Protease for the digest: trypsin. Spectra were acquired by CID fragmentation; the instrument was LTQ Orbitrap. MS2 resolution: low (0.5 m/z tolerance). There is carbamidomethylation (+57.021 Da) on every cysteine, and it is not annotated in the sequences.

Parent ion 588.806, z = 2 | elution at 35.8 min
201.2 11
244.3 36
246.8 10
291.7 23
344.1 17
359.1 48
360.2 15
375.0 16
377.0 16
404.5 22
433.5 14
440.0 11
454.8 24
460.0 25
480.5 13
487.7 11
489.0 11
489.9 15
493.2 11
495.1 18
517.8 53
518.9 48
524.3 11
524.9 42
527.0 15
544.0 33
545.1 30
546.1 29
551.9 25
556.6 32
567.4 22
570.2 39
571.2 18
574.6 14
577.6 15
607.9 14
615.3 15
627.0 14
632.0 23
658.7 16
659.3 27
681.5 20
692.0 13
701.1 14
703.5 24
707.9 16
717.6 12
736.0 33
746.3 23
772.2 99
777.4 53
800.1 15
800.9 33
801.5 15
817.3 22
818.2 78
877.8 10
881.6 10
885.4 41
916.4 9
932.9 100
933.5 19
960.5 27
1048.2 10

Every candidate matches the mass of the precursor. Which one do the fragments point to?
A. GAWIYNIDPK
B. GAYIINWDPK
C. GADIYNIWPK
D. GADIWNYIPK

B: GAYIINWDPK. Totals of matched b and y ions: 7 for A, 13 for B, 4 for C and 4 for D.

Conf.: near certain
Peak labels:
- 244.3: y_2
- 359.1: y_3
- 360.2: y_3+i
- 377.0: a_4
- 524.9: y_8^2
- 632.0: b_6
- 659.3: y_5
- 772.2: y_6
- 818.2: b_7
- 885.4: y_7
- 1048.2: y_8